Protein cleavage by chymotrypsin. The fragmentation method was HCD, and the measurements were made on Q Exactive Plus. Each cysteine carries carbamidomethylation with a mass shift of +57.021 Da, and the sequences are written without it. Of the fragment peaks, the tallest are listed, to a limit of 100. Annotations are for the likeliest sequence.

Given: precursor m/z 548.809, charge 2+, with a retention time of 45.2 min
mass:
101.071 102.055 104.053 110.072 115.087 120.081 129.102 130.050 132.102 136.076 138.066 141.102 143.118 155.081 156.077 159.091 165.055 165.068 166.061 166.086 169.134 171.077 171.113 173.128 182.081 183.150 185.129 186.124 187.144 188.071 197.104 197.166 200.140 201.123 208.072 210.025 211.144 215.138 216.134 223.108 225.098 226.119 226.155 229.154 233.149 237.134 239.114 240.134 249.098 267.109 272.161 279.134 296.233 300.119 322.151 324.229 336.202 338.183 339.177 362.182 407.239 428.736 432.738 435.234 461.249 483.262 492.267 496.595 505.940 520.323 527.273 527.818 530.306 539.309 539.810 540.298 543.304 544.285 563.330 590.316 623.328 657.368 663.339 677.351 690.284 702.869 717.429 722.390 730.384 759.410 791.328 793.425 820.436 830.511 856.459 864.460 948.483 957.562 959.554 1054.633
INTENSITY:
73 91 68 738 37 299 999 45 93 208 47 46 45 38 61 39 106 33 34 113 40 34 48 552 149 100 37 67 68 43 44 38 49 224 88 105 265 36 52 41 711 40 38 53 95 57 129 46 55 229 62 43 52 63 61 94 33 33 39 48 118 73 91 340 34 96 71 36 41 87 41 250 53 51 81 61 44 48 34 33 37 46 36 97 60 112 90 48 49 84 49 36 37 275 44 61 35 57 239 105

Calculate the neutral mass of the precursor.
First m/z − 1.00728, then × 2: 1095.603 Da.

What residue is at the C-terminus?
Leucine or isoleucine (L/I)

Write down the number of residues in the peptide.
Length: 10 residues.

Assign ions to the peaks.
132.102 y1 +L
233.149 y2 +T
717.429 y7
830.511 y8 +I
959.554 y9 +E
267.109 b2 +HE
793.425 b7
432.738 b8 2+ +A
483.262 b9 2+ +T
215.138 y2-H2O
249.098 b2-H2O
362.182 b3-H2O
948.483 b9-NH3
239.114 a2
540.298 precursor-NH3 2+
272.161 internal SIA
102.055 Imm-E
110.072 Imm-H

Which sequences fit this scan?
HEIGRSIATL - 0.90; alternatively HELGRSIATL - 0.10
I/L variants: identical fragment masses.